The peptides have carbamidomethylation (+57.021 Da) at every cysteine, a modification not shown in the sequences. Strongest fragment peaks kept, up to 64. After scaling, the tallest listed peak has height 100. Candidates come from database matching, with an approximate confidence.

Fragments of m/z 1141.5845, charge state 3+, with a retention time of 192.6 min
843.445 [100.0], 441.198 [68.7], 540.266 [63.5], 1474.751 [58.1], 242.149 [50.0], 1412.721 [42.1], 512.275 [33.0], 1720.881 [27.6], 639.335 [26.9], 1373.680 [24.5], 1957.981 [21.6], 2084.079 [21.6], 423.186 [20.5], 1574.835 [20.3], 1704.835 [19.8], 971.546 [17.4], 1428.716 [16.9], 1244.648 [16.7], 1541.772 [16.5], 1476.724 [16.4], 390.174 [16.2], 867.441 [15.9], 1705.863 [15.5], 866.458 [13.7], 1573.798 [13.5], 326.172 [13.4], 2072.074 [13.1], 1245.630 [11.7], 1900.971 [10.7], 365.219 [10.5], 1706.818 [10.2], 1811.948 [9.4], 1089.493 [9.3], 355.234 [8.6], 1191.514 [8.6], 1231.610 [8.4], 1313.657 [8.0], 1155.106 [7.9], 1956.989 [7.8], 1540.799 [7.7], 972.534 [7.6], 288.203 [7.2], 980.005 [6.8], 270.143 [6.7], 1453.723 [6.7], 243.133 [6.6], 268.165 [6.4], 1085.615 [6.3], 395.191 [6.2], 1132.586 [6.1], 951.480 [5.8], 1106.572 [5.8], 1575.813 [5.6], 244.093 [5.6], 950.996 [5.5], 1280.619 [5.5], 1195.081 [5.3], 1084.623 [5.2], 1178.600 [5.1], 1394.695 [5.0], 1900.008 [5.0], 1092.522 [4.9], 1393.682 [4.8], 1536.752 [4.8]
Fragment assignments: y2 +IR at 288.20, y7 at 843.45, y8 +K at 971.55, y9 +L at 1084.62, y10 +C at 1244.65, y11 +E at 1373.68, y12 +T at 1474.75, y13 +V at 1573.80, y14 +M at 1704.84, y16 +PV at 1900.97, y16²⁺ at 951.00, y17 +G at 1957.98, b3 +[-17.0265]-QIT at 326.17, b4 +D at 441.20, b5 +V at 540.27, b6 +V at 639.34, b8 +NI at 866.46, y29-NH3²⁺ at 1540.80, b4-H2O at 423.19, b12-H2O at 1132.59, int. LGP at 268.17
Proposed peptide: [-17.0265]-QITDVVNIGIGGSDLGPVMVTECLKPYASHIR
Conf.: 99%
Modifications: cyclisation to pyroglutamate on the N-terminus
Calculated monoisotopic mass: 3421.7374 Da
Precursor mass error: -1.7 ppm
Cleavages seen: 16 of 31
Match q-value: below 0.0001
Taxon: Schistosoma mansoni
Observed mass: 3421.732 Da

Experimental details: The sample was obtained from Schistosoma mansoni. Conditions of this sample: material: male head; time: adult, 45 days after mouse infection; sex: male. Proteins were proteolysed with trypsin.